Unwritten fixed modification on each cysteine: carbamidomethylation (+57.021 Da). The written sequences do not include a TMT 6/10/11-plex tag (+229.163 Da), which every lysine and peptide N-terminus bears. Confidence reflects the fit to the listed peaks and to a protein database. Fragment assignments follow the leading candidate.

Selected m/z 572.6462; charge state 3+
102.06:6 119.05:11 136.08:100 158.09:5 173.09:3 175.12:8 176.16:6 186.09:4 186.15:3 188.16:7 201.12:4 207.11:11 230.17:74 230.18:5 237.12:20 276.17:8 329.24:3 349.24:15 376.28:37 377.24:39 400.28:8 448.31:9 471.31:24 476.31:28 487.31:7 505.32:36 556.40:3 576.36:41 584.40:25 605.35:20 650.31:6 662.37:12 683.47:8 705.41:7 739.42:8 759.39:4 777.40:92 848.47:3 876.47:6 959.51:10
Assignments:
mz,ion
102.06,immonium E
136.08,immonium Y
201.12,internal-VT
230.17,tag ion
349.24,a1
376.28,y1
377.24,b1
448.31,a2
476.31,b2
487.31,y2-H2O
505.32,y2
576.36,y3
605.35,b3
662.37,b4
739.42,y4
759.39,b5-H2O
777.40,b5
848.47,a6
876.47,b6
959.51,b7-H2O
Potential peptides:
  FVEGDVTYAEK, probability 99%
PTMs: only the fixed ones | Calculated mass: 1714.9183 Da | Explained intensity: 76% | Bond coverage: 10 of 10 | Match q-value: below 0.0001 | Source protein: T-complex protein 1 subunit theta (CCT8, Q7K3J0) | Location: 226-236 | Species: Drosophila melanogaster | Measured neutral mass: 1714.917 Da | Stretches of unproven order: none

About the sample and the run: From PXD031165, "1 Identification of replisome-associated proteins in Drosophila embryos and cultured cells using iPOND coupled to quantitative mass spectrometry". Species sampled: Drosophila melanogaster. The sample: material: whole embryos; time: 3-5 h after egg laying (post-MZT); extract: iPOND streptavidin pull-down of EdU-labelled nascent chromatin; multiplexed conditions: EdU pulse and thymidine chase replicates. Proteins were cut into peptides with trypsin. Fragmentation: HCD.